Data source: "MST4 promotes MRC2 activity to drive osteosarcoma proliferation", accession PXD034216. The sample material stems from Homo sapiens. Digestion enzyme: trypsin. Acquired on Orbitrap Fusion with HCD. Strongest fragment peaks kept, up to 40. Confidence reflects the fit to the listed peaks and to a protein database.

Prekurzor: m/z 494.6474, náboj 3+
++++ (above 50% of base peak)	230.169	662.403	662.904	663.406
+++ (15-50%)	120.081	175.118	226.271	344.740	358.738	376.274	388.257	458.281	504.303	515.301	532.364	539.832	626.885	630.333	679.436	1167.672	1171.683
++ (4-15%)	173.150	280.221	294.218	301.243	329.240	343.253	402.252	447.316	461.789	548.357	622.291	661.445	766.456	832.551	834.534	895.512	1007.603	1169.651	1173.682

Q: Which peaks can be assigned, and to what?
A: {"376.274": "y1 +K(+229.16)", "532.364": "y3 +GV", "679.436": "y4 +F", "766.456": "y5 +S", "895.512": "y6 +E", "294.218": "b1 2+ +(+229.16)-K(+229.16)", "358.738": "b2 2+ +E", "402.252": "b3 2+ +S", "1007.603": "b5 +FG", "504.303": "b5 2+", "662.403": "y4-NH3", "120.081": "immonium F", "230.169": "tag ion"}

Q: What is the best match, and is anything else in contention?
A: (+229.16)-K(+229.16)ESFGVK(+229.16) (confident)

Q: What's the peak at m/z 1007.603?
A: m/z 1007.603 is due to b5, that is, the first 5 residues (KESFG), charge 1+.

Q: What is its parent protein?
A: Rho GTPase-activating protein 17 (ARHGAP17, Q68EM7), residues 495 to 501.

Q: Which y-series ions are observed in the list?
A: y1, y3, y4, y5 and y6.

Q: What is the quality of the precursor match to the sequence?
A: Using the theoretical m/z of 494.6480, one obtains an error of -1.2 ppm.